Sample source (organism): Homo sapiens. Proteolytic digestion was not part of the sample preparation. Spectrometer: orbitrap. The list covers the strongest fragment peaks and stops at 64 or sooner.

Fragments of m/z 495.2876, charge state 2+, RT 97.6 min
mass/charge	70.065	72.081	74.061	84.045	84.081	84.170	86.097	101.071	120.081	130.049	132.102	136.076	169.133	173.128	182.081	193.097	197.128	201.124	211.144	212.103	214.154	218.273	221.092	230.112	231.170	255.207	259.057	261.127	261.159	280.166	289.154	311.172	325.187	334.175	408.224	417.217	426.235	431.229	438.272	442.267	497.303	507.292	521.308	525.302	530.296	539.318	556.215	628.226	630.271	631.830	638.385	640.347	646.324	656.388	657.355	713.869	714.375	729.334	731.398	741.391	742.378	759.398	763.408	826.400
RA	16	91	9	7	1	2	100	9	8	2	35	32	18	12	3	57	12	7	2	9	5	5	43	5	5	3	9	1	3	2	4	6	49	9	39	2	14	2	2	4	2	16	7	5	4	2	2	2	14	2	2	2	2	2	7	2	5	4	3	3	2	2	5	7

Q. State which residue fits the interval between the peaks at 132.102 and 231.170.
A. With a residue mass of 99.068, valine (V) matches the gap of 99.068.

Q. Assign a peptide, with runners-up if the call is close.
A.
- GYLPVQTVL 99%

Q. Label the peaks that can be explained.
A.
- immonium P, 70.07
- immonium V, 72.08
- immonium T, 74.06
- immonium Q-NH3, 84.05
- immonium L/I, 86.10
- immonium Q, 101.07
- y1, 132.10
- immonium Y, 136.08
- int. PV-CO, 169.13
- int. TV-CO, 173.13
- a2, 193.10
- int. PV, 197.13
- int. TV, 201.12
- int. LP, 211.14
- int. QT-H2O, 212.10
- b2, 221.09
- int. QT, 230.11
- y2, 231.17
- int. PVQ, 325.19
- b3, 334.18
- int. PVQT, 426.24
- b4, 431.23
- int. LPVQ, 438.27
- y4-H2O, 442.27
- int. PVQTV, 525.30
- b5, 530.30
- y6-H2O, 638.39
- b6-H2O, 640.35
- b7-H2O, 741.39
- b7-NH3, 742.38
- b7, 759.40